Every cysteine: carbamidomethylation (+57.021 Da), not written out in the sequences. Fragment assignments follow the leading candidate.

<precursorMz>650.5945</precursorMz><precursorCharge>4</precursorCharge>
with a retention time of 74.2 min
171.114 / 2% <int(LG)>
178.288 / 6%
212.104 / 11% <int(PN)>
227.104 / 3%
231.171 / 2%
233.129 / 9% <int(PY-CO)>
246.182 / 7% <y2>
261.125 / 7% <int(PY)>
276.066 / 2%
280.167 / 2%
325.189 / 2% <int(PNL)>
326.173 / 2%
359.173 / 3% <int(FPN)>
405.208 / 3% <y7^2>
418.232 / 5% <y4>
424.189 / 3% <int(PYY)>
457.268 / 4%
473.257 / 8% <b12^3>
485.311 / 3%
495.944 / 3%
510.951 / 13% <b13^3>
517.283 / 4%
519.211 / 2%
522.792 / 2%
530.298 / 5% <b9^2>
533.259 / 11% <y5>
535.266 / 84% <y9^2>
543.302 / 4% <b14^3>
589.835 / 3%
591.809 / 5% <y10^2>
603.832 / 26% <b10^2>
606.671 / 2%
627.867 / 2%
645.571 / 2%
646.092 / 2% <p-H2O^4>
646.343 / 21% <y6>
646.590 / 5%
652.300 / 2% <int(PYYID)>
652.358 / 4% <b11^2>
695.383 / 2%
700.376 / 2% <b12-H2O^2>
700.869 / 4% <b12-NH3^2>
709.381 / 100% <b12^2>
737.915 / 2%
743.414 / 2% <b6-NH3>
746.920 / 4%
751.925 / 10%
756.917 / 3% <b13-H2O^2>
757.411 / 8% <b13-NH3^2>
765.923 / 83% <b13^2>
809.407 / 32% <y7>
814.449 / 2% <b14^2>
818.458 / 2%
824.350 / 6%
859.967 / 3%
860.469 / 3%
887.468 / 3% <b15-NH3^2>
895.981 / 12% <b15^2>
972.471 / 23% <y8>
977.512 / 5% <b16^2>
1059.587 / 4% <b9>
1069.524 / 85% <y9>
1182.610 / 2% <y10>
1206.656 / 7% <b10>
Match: NKKFELGLEFPNLPYYIDGDVK
Certainty: very strong
Not ruled out: n/a
Modified residues: none
Elemental formula: C123H183N27O35
Calculated mass: 2598.3370 Da
Explained intensity: 88%
Source protein: Glutathione S-transferase class-mu 26 kDa isozyme (P08515)
Protein positions: 43-64
Precursor neutral mass: 2598.349 Da
Order not shown by the fragments: N1-E9, G19-D20, V21-K22

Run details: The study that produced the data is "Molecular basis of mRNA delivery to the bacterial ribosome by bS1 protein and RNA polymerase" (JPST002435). The sample material stems from Escherichia coli. Sample conditions: fraction: peptide SEC fraction 8. The proteins were cleaved with trypsin. The instrument was Orbitrap Fusion Lumos, and the fragmentation method was HCD.